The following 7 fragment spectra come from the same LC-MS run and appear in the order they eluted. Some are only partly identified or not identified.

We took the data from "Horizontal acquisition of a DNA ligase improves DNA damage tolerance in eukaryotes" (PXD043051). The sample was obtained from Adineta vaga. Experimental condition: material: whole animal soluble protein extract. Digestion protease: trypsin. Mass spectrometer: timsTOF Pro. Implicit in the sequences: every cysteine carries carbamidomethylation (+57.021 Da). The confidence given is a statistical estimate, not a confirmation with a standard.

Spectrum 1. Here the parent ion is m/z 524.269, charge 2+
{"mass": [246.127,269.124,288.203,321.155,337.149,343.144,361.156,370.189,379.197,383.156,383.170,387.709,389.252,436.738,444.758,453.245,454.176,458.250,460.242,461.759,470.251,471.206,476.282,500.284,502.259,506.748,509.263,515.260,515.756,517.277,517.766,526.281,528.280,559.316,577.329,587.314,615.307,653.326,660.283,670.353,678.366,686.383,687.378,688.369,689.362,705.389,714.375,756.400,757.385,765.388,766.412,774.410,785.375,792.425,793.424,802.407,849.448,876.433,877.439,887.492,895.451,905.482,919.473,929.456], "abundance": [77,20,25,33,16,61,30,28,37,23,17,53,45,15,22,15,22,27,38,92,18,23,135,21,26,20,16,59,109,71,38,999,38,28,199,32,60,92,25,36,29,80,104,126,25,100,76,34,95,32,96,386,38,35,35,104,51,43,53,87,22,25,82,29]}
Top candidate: CLS(-18.01)QTSTLR
Match confidence: fairly high, 90%
Matched peaks: a2 at 246.127 | y2 at 288.203 | b3 at 343.144 | y7-NH3++ at 379.197 | y7++ at 387.709 | y3 at 389.252 | b4-NH3 at 454.176 | b4 at 471.206 | y4 at 476.282 | p-H2O++ at 515.260 | p-NH3++ at 515.756 | y5-H2O at 559.316 | y5 at 577.329 | y6-H2O at 687.378 | y6-NH3 at 688.369 | y6 at 705.389 | y7-H2O at 756.400 | y7-NH3 at 757.385 | y7 at 774.410 | y8 at 887.492

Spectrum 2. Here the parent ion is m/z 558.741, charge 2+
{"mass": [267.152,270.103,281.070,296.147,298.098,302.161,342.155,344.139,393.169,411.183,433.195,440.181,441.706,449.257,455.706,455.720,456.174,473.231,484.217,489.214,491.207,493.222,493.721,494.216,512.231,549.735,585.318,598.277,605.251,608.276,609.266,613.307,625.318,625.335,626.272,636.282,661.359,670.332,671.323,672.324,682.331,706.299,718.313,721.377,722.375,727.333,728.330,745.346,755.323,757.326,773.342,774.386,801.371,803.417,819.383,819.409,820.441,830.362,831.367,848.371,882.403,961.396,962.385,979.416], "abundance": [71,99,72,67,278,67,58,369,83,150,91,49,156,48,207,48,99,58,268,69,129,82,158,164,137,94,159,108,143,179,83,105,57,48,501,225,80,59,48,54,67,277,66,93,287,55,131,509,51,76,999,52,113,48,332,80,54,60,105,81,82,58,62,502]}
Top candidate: HCLTNFHGM
Match confidence: high, 99%
Matched peaks: a2 at 270.103 | b2 at 298.098 | int(FHG) at 342.155 | y3 at 344.139 | b3-H2O at 393.169 | b3 at 411.183 | b7++ at 455.706 | b8++ at 484.217 | int(CLTN) at 489.214 | y4 at 491.207 | b4-H2O at 494.216 | b4 at 512.231 | p-H2O++ at 549.735 | a5 at 598.277 | y5 at 605.251 | b5 at 626.272 | y6 at 706.299 | a6 at 745.346 | b6-H2O at 755.323 | b6 at 773.342 | y7-H2O at 801.371 | y7 at 819.383 | y8-H2O at 961.396 | y8-NH3 at 962.385 | y8 at 979.416

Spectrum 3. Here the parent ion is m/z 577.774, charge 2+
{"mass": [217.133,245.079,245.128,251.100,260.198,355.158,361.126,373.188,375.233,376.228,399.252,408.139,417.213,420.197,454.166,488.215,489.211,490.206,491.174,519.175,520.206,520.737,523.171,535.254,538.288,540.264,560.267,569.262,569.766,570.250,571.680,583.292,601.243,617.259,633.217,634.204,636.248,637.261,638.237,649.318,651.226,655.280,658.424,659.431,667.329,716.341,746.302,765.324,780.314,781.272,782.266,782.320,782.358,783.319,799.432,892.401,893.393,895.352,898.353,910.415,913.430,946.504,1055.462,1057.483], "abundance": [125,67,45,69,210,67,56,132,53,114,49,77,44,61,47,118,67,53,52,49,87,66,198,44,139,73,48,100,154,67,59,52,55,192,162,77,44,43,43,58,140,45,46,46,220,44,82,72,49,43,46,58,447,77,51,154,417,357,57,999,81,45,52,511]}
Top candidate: PFQDEYDIK
Match confidence: high, 99%
Matched peaks: a2 at 217.133 | int(DE) at 245.079 | b2 at 245.128 | y2 at 260.198 | b3 at 373.188 | int(DEY) at 408.139 | b4 at 488.215 | int(FQDE) at 520.206 | y8-NH3++ at 520.737 | int(DEYD) at 523.171 | y4 at 538.288 | p-NH3++ at 569.262 | b5 at 617.259 | y5-H2O at 649.318 | y5 at 667.329 | y6-NH3 at 765.324 | b6 at 780.314 | y6 at 782.358 | y7-H2O at 892.401 | y7-NH3 at 893.393 | b7 at 895.352 | y7 at 910.415 | y8 at 1057.483

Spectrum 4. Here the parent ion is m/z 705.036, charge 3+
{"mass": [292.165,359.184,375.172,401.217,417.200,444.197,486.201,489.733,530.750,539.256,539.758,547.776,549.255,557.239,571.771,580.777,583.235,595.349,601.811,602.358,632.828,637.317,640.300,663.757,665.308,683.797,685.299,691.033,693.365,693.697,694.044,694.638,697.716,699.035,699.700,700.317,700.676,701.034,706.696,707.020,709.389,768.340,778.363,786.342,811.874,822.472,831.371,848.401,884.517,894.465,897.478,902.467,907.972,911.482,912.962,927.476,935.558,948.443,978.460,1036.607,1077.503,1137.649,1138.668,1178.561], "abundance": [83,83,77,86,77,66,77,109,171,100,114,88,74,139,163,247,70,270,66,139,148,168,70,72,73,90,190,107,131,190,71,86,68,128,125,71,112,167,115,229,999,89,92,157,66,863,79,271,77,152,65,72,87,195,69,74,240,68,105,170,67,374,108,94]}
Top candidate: YKPEMQAQTTLINFTVTK
Match confidence: fairly high, 90%
Matched peaks: b2 at 292.165 | int(PEMQ) at 486.201 | b9-NH3++ at 530.750 | b9++ at 539.256 | b9++ M+1 at 539.758 | int(PEMQA) at 557.239 | b10-H2O++ at 580.777 | y5 at 595.349 | b11-H2O++ at 637.317 | int(PEMQAQ) at 685.299 | p-H2O+++ at 699.035 | y6 at 709.389 | y7 at 822.472 | b7-NH3 at 831.371 | b7 at 848.401 | y16-H2O++ at 902.467 | y16++ at 911.482 | y8 at 935.558 | y9 at 1036.607 | b9 at 1077.503 | y10 at 1137.649 | b10 at 1178.561

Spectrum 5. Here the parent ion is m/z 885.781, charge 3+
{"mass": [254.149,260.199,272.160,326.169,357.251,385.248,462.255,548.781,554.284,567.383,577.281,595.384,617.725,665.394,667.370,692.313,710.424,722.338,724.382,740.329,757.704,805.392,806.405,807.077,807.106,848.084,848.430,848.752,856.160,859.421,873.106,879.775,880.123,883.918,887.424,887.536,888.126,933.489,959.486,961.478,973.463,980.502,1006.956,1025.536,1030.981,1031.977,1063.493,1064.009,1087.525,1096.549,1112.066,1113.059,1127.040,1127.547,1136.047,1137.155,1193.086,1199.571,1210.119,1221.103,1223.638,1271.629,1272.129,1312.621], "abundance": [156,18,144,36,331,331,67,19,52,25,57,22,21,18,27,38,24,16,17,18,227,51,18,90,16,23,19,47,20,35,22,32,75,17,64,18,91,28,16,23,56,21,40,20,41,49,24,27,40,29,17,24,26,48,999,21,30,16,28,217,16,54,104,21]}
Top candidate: no reliable match

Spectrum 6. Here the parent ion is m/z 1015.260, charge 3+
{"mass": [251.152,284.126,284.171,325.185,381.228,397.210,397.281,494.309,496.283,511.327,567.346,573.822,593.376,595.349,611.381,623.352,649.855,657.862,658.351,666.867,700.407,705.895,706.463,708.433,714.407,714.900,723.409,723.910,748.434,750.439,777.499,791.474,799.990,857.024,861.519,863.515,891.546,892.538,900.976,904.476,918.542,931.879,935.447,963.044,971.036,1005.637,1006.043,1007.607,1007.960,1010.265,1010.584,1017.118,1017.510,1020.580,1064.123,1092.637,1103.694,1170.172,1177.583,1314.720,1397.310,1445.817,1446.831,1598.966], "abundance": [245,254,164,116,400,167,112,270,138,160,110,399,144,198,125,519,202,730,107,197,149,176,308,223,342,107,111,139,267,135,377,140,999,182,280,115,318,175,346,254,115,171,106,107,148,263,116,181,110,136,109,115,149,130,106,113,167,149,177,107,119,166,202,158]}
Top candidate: LHPSITVIGNNVSIPGE(+14.02)VVVLNAIVLPHK
Match confidence: fairly high, 85%
Matched peaks: b2 at 251.152 | y2 at 284.171 | b6++ at 325.185 | y3 at 381.228 | int(PGE(+14.02)V) at 397.210 | int(AIVL) at 397.281 | y4 at 494.309 | b11++ at 573.822 | y5 at 593.376 | int(PGE(+14.02)VVV) at 595.349 | int(PSITVI) at 611.381 | b12++ at 623.352 | b13-H2O++ at 657.862 | b13-NH3++ at 658.351 | b13++ at 666.867 | y6 at 706.463 | b14-H2O++ at 714.407 | b14-NH3++ at 714.900 | b14++ at 723.409 | b14++ M+1 at 723.910 | b7 at 748.434 | y7 at 777.499 | y15-NH3++ at 791.474 | y15++ at 799.990 | b8 at 861.519 | y8 at 891.546 | b9 at 918.542 | y27+++ at 931.879 | b19++ at 971.036 | b20++ at 1020.580 | y10 at 1103.694 | b13-H2O at 1314.720 | y27++ at 1397.310 | b14 at 1445.817 | b14 M+1 at 1446.831 | y15 at 1598.966

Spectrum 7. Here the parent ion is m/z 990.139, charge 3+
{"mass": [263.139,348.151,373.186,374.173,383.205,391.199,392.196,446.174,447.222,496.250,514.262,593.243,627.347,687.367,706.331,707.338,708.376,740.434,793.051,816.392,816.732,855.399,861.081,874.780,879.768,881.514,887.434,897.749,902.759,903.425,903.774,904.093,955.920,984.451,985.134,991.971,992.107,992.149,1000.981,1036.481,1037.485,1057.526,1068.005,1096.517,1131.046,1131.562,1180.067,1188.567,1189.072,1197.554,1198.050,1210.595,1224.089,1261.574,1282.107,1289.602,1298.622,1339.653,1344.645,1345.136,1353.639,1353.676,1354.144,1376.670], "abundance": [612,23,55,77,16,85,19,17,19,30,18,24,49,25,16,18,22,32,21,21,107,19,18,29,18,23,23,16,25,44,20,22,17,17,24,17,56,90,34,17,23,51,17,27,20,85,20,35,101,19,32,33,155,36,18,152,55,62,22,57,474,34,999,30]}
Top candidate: AIQSNLLFSHLDDSEKSDIFDAMQPF
Match confidence: fairly high, 90%
Matched peaks: y2 at 263.139 | y3-H2O at 373.186 | y3-NH3 at 374.173 | y3 at 391.199 | int(DAMQ) at 446.174 | int(IFDA) at 447.222 | b5-H2O at 496.250 | b5 at 514.262 | b6 at 627.347 | b7 at 740.434 | p-NH3+++ at 984.451 | b18-H2O++ at 991.971 | b18++ at 1000.981 | b19++ at 1057.526 | b20++ at 1131.046 | b21-NH3++ at 1180.067 | b21++ at 1188.567 | b22++ at 1224.089 | b23++ at 1289.602 | y11 at 1298.622 | b24-H2O++ at 1344.645 | b24-NH3++ at 1345.136 | b24++ at 1353.639 | b24++ M+1 at 1354.144